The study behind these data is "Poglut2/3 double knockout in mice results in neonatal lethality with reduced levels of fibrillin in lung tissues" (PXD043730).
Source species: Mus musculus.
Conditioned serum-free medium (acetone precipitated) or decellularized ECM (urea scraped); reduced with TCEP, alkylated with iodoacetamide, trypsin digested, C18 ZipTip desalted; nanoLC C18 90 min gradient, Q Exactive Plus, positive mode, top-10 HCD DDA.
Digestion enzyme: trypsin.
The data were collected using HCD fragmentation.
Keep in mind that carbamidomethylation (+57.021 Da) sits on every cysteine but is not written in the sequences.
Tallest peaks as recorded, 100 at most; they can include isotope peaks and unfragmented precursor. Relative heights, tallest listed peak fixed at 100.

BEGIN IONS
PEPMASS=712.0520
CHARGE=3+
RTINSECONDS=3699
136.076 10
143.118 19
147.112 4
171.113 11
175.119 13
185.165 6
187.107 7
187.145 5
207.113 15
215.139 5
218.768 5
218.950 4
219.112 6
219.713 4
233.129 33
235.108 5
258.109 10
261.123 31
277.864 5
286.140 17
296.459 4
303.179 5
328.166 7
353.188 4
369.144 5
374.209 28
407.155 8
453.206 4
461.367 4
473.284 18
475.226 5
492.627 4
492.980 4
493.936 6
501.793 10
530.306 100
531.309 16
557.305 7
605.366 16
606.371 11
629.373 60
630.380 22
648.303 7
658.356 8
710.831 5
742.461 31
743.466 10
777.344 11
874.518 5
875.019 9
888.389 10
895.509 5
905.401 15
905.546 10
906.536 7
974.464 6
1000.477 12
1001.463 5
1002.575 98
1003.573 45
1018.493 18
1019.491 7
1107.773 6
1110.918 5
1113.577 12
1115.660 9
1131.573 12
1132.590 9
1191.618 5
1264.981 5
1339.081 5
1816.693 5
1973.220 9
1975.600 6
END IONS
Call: unknown
Measured neutral mass: 2133.134 Da
Some peaks fit a peptide that may have been co-isolated: SFGDLQEQILPYLVGVAQR [z=3] - 175.12 [y(1)+] | 235.11 [b(2)+] | 303.18 [y(2)+] | 407.16 [b(4)+] | 473.28 [y(4)+] | 530.31 [y(5)+] | 629.37 [y(6)+] | 648.30 [b(6)+] | 742.46 [y(7)+] | 777.34 [b(7)+] | 905.40 [b(8)+] | 1002.58 [y(9)+] | 1115.66 [y(10)+] | 1131.57 [b(10)+]